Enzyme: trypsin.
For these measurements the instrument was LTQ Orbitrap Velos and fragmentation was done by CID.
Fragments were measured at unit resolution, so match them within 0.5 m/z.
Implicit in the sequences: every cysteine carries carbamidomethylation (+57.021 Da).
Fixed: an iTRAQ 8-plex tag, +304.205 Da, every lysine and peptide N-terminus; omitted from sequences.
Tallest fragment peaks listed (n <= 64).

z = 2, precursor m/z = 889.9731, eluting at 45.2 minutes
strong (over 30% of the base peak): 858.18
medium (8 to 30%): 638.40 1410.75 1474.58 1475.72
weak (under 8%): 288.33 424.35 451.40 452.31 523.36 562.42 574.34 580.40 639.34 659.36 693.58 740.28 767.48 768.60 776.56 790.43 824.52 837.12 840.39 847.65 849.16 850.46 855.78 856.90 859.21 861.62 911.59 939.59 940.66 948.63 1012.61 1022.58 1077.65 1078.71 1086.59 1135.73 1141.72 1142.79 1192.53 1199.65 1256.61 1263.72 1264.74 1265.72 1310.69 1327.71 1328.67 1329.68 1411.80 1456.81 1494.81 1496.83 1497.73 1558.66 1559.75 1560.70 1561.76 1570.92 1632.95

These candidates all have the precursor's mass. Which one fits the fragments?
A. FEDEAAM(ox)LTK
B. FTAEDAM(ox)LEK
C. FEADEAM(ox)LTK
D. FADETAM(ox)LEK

Pick D, FADETAM(ox)LEK. The counts of b and y ions that match are 4 for A, 11 for B, 6 for C and 17 for D.

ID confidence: almost certain, 99%
Labelled peaks:
  451.40 y1
  580.40 y2
  693.58 y3
  911.59 y5
  1012.61 y6
  1141.72 y7
  1256.61 y8
  1327.71 y9
  452.31 b1
  523.36 b2
  638.40 b3
  767.48 b4
  939.59 b6
  1086.59 b7
  1199.65 b8
  1328.67 b9
  850.46 b5-18
  424.35 a1
  639.34 b3 M+1
  768.60 b4 M+1
  940.66 b6 M+1
  1142.79 y7 M+1
  1329.68 b9 M+1